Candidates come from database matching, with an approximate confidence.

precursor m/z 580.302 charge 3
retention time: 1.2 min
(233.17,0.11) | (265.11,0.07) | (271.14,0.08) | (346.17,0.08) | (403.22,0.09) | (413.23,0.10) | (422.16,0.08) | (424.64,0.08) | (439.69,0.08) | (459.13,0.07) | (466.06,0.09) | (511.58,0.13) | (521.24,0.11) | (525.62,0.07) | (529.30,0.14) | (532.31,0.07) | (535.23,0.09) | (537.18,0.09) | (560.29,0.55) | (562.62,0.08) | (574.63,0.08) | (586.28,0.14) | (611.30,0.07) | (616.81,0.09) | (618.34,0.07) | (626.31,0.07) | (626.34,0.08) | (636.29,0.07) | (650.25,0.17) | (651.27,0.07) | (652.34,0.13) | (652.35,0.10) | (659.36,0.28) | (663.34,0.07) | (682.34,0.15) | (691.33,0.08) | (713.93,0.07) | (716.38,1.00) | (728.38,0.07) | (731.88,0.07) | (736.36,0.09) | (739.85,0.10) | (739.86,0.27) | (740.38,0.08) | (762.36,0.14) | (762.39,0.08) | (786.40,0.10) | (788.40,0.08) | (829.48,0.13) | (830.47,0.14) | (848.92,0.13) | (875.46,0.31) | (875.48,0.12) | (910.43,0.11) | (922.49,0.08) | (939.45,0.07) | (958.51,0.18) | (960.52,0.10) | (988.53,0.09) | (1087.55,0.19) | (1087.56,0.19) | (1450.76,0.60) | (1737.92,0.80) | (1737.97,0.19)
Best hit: FLDLYEEIGVFTHR
Confidence in the match: high
PTMs: none; Bonds covered: 9 of 13; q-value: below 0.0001; Stretches of unproven order: F1-L2, L4-Y5, T12-R14
Assigned peaks: 413.23 (y3); 560.29 (y4); 659.36 (y5); 716.38 (y6); 829.48 (y7); 958.51 (y8); 1087.55 (y9); 682.34 (y11²⁺); 739.86 (y12²⁺); 652.34 (b5); 910.43 (b7); 616.81 (y10-H2O²⁺); 233.17 (a2); 574.63 (p-NH3³⁺); 422.16 (internal YEE)

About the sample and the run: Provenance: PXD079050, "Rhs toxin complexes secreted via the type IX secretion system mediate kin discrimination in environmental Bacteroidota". Sample origin: Chryseobacterium nematophagum. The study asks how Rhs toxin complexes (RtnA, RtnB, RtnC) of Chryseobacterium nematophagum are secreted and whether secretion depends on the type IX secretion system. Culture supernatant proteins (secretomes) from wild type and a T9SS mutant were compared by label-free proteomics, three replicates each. Recorded for this sample: material: culture supernatant (secreted proteins); time: overnight culture; extract: TCA precipitation. enzyme=trypsin. MS/MS acquired on timsTOF HT.